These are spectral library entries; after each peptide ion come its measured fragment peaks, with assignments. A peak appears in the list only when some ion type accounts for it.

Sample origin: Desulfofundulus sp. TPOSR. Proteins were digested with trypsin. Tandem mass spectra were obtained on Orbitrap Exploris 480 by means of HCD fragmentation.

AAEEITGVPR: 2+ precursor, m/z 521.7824
102.055 : 14 immonium E
115.087 : 29 a2
143.082 : 30 b2
173.092 : 5 int. AE-CO
175.120 : 12 y1
201.088 : 9 int. AE
215.141 : 4 int. IT
231.099 : 5 int. EE-CO
240.136 : 6 int. TGV-H2O
241.084 : 4 int. EE-H2O
255.147 : 7 y2-NH3
258.145 : 18 int. TGV
259.095 : 18 int. EE
272.126 : 16 b3
272.173 : 26 y2
330.132 : 8 int. AEE
371.239 : 5 y3
373.171 : 5 a4
401.167 : 19 b4
428.263 : 43 y4
529.311 : 100 y5
642.397 : 51 y6
753.431 : 6 y7-H2O
771.438 : 43 y7
882.469 : 6 y8-H2O
900.482 : 24 y8
Estimated confidence: 99%

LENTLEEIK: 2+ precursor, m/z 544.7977
102.056 : 11 immonium E
129.103 : 25 y1-H2O
130.087 : 13 y1-NH3
147.113 : 26 y1
215.140 : 86 a2
216.100 : 8 int. NT
243.135 : 46 b2
259.094 : 6 int. EE
260.198 : 14 y2
357.179 : 7 b3
371.230 : 5 y3-H2O
372.178 : 9 int. LEE
389.242 : 10 y3
414.725 : 5 y7-H2O^2
440.218 : 7 b4-H2O
458.227 : 9 b4
500.274 : 6 y4-H2O
518.286 : 19 y4
631.369 : 17 y5
732.419 : 23 y6
828.445 : 12 y7-H2O
846.460 : 100 y7
957.491 : 13 y8-H2O
975.503 : 39 y8
Estimated confidence: 99%

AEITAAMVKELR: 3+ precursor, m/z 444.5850
102.055 : 27 immonium E
112.088 : 15 immonium R-NH3
173.093 : 100 a2
175.120 : 35 y1
201.088 : 57 b2
244.132 : 20 int. TAA
288.205 : 24 y2
388.233 : 11 y6^2
417.249 : 16 y3
423.748 : 30 y7^2
459.268 : 35 y8^2
509.792 : 66 y9^2
545.340 : 33 y4
566.334 : 28 y10^2
621.848 : 11 y11-H2O^2
644.413 : 44 y5
775.454 : 34 y6
846.489 : 38 y7
917.533 : 31 y8
1018.575 : 24 y9
Estimated confidence: 99%

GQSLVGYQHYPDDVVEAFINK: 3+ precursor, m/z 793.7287
101.072 : 16 immonium Q
110.072 : 16 immonium H
120.081 : 30 immonium F
129.103 : 64 y1-H2O
130.087 : 13 y1-NH3
136.077 : 16 immonium Y
147.113 : 26 y1
169.062 : 40 b2-NH3
186.088 : 73 b2
201.124 : 15 int. SL
221.094 : 20 int. GY
255.110 : 48 b3-H2O
261.157 : 41 y2
273.120 : 41 b3
368.194 : 30 b4-H2O
374.243 : 22 y3
468.250 : 20 b5-NH3
521.309 : 23 y4
592.348 : 17 y5
721.399 : 27 y6
773.887 : 16 y13^2
820.461 : 26 y7
947.957 : 54 y16^2
948.463 : 71 y16^2+i
997.495 : 47 y17^2
1054.023 : 15 y18^2
1097.559 : 37 y19^2
1246.633 : 100 y11
1409.694 : 34 y12
Estimated confidence: 99%